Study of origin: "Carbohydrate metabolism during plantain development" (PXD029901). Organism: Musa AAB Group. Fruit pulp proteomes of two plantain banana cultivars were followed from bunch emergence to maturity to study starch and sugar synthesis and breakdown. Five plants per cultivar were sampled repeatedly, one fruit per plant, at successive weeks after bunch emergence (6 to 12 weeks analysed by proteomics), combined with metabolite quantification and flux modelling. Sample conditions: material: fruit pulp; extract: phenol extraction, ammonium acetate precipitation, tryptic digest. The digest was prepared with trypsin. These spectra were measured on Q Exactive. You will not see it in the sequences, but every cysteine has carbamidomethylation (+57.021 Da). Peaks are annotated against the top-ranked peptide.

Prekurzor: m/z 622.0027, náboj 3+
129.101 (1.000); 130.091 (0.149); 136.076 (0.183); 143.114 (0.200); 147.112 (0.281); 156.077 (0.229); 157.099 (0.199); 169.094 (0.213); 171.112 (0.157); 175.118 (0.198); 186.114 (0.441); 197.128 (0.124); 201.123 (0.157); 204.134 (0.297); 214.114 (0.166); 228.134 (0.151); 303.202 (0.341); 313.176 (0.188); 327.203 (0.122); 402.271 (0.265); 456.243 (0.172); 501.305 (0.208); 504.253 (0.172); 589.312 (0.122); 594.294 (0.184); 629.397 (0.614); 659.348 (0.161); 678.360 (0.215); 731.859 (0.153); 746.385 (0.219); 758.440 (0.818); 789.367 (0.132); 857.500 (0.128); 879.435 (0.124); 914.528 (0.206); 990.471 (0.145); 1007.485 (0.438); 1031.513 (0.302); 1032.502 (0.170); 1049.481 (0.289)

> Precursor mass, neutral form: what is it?
The neutral mass is 1862.986 Da, from (m/z − 1.00728) × 3.

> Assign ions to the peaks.
147.112 y1 +K; 204.134 y2 +G; 303.202 y3 +V; 402.271 y4 +V; 629.397 y7 +GAV; 758.440 y8 +E; 857.500 y9 +V; 914.528 y10 +G; 678.360 b7; 879.435 b9 +SN; 1007.485 b11 +AG; 504.253 b11^2; 731.859 b16^2; 129.101 y1-18; 589.312 b6-18; 990.471 b11-17; 157.099 a2; 228.134 a3; 171.112 int AV; 327.203 int GAVV

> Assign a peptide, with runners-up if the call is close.
SPAHTIASNAGVEGAVVVGK
Confidence: 99%
Other contenders: none

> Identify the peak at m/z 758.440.
The signal at m/z 758.440 is annotated y8: the last 8 residues (EGAVVVGK), charge 1+.

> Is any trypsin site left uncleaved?
No site was missed.

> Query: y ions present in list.
y1, y2, y3, y4, y7, y8, y9 and y10.

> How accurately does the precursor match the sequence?
m/z (calc) = 622.0023; error = +0.7 ppm.